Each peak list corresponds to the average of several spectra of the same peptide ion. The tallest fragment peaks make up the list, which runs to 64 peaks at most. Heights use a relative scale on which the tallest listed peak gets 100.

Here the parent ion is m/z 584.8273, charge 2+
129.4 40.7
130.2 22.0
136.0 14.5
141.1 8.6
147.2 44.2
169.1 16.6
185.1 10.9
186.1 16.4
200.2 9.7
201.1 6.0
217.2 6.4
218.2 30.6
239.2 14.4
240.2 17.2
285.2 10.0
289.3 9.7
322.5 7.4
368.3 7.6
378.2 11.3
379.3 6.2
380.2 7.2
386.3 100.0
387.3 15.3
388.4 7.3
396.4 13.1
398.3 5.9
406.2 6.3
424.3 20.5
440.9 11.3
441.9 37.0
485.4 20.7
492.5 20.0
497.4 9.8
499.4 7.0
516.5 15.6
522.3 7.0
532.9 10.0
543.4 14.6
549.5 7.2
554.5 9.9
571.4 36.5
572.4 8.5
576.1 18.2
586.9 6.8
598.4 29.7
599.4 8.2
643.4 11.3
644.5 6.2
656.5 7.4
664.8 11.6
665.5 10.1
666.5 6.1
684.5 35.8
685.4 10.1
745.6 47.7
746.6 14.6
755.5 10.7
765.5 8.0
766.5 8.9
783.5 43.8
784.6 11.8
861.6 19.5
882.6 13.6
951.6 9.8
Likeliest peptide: ANTHFIVPAAK 99%
Marked peaks: 386.3 y4+ | 745.6 y7+ | 147.2 y1+ | 783.5 b7+ | 441.9 y8++ | 571.4 b5+ | 684.5 b6+ | 218.2 y2+ | 598.4 y6+ | 485.4 y5+ | 424.3 b4+ | 492.5 y9++ | 576.1 parent-H2O++ | 169.1 b2-NH3+ | 186.1 b2+ | 387.3 y4+ iso1 | 746.6 y7+ iso1 | 543.4 a5+ | 882.6 y8+ | 784.6 b7+ iso1 | 440.9 b8++ | 755.5 a7+ | 685.4 b6+ iso1 | 951.6 b9+ | 289.3 y3+ | 200.2 y2-H2O+ | 766.5 b7-NH3+ | 572.4 b5+ iso1 | 599.4 y6+ iso1 | 765.5 b7-H2O+ | 368.3 y4-H2O+ | 656.5 a6+ | 549.5 y10++ | 406.2 b4-H2O+

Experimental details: The origin of the sample is Zea mays. The method of fragmentation was HCD. MS2 resolution: low (0.5 m/z tolerance).